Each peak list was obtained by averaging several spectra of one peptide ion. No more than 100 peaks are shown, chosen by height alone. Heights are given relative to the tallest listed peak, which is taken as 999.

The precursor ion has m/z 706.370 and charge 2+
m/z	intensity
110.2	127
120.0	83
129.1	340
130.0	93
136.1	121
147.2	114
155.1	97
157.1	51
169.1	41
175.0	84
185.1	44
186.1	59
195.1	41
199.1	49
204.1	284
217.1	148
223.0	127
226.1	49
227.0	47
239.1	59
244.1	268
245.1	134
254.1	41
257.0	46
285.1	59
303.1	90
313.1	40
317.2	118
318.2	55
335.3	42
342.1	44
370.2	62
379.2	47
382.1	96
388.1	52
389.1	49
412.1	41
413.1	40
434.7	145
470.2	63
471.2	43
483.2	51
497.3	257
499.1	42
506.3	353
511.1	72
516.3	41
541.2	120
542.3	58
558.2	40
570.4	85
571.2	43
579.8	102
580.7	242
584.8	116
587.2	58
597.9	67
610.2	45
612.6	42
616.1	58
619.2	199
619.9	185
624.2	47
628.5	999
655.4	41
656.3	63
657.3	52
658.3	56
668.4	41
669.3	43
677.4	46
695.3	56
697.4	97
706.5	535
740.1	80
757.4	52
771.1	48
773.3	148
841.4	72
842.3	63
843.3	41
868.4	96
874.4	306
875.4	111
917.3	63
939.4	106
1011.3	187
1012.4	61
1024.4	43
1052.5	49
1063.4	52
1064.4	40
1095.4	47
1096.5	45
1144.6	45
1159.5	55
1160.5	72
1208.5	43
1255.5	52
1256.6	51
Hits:
#1 GVPFHTDAAQALGK [99%]
Modified residues: none
Formula: C63H98N18O19
Calculated mass: 1410.7256 Da
Matched intensity: 45%
Bonds covered: 12 of 13
Fragment annotation: 110.2 (immonium H), 120.0 (immonium F), 129.1 (a2), 147.2 (y1), 157.1 (b2), 186.1 (y2-18), 204.1 (y2), 226.1 (a3), 254.1 (b3), 317.2 (y3), 370.2 (y4-18), 388.1 (y4), 497.3 (y10-18^2), 506.3 (y10^2), 516.3 (y5), 579.8 (y11^2), 587.2 (y6), 628.5 (y12^2), 658.3 (y7), 697.4 (prec-18^2), 773.3 (y8), 868.4 (a9), 874.4 (y9), 875.4 (y9 13C), 1011.3 (y10), 1012.4 (y10 13C), 1024.4 (b10), 1095.4 (b11), 1208.5 (b12), 1255.5 (y12), 1256.6 (y12 13C)

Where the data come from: In terms of species, the sample is from Zea mays. Method used for fragmentation: HCD. Low-resolution MS/MS; allow 0.5 m/z on fragment masses.